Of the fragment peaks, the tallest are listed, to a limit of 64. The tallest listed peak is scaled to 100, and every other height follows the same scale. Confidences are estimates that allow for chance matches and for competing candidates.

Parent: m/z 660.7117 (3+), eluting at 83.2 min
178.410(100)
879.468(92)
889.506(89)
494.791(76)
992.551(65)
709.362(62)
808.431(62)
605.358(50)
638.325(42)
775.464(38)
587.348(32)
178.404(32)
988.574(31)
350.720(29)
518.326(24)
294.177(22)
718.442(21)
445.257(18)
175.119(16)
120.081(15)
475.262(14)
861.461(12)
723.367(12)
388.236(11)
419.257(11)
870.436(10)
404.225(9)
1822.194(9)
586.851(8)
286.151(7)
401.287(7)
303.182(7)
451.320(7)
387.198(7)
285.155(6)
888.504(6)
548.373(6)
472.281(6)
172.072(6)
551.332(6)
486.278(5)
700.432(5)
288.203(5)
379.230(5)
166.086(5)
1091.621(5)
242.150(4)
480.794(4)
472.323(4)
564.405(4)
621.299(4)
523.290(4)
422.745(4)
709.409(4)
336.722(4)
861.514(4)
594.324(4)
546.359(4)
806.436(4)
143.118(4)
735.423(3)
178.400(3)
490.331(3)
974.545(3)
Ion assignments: 175.119 [y1]; 404.225 [y3]; 475.262 [y4]; 638.325 [y5]; 709.362 [y6]; 808.431 [y7]; 879.468 [y8]; 992.551 [y9]; 1091.621 [y10]; 419.257 [b1]; 518.326 [b2]; 605.358 [b3]; 718.442 [b4]; 775.464 [b5]; 889.506 [b6]; 988.574 [b7]; 286.151 [y2-NH3]; 387.198 [y3-NH3]; 621.299 [y5-NH3]; 861.461 [y8-H2O]; 974.545 [y9-H2O]; 587.348 [b3-H2O]; 700.432 [b4-H2O]; 490.331 [a2]; 861.514 [a6]; 172.072 [int(GN)]; 242.150 [int(AVA)]; 285.155 [int(LGN)]
Putative peptide: [TMTpro]-NVSLGNVLAVAYATQR 99%
Modified residues: a TMTpro tag on the N-terminus
Precursor mass error: +0.4 ppm
Share of listed intensity explained: 61%
From protein: Dipeptidyl peptidase 3 (DPP3, Q9NY33)
Organism: Homo sapiens
Precursor neutral mass: 1979.113 Da
Residues the ladder does not order: T14-Q15

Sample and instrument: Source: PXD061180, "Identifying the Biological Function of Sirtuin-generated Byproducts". The biological source of the sample is Homo sapiens. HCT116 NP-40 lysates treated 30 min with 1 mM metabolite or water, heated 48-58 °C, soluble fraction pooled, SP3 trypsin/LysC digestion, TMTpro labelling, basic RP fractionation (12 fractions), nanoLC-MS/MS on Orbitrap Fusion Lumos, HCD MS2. Recorded for this sample: strain: HCT116; material: cell lysate; extract: soluble fraction after 48-58 °C heat gradient; multiplexed treatments: water control, O-acetyl-ADP-ribose, ADP-ribose, nicotinamide, NAD, AMP (1 mM each). Digestion: trypsin. Which instrument and fragmentation? Orbitrap Fusion Lumos and HCD.